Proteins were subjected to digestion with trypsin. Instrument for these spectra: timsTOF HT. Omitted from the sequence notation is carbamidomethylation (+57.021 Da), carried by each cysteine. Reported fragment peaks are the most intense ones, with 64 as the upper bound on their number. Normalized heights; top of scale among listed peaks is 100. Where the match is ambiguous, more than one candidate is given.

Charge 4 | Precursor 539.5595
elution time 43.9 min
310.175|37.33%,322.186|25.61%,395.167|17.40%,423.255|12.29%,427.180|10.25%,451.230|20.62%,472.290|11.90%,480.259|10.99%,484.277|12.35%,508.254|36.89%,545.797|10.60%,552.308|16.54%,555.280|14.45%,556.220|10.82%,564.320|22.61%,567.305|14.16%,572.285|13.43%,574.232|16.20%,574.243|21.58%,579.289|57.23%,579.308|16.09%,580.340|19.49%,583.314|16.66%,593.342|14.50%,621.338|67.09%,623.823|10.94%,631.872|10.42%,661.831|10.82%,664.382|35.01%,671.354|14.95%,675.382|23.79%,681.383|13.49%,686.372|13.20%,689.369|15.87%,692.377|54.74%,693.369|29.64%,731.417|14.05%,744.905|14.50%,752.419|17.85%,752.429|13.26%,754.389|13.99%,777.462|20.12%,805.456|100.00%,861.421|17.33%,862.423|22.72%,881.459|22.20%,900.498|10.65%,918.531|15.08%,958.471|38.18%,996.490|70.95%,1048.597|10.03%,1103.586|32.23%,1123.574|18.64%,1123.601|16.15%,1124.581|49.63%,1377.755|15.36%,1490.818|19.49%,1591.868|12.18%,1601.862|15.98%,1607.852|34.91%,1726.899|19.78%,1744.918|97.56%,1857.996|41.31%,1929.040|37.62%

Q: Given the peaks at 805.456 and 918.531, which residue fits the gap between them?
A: A difference of 113.075 is observed; it matches leucine or isoleucine (L/I), residue mass 113.084.

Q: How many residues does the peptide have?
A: Length: 18 residues.

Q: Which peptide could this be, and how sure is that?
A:
1. ILALHEQLLKDESLEIYK - 0.99

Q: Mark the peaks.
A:
310.175  y2
423.255  y3
552.308  y4
752.419  y6
881.459  y7
996.490  y8
1124.581  y9
1607.852  y13
1744.918  y14
1857.996  y15
1929.040  y16
681.383  y17^3+
805.456  b7
918.531  b8
1490.818  b13
1726.899  y14-H2O
777.462  a7
322.186  internal-ALH
395.167  internal-HEQ
451.230  internal-ALHE
484.277  internal-EQLL
508.254  internal-LHEQ

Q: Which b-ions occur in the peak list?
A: b7, b8 and b13.

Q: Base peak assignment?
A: Assignment for m/z 805.456: b7, i.e. the first 7 residues (ILALHEQ), charge 1+.

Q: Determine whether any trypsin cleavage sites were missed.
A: Count: 1. Location: after K10.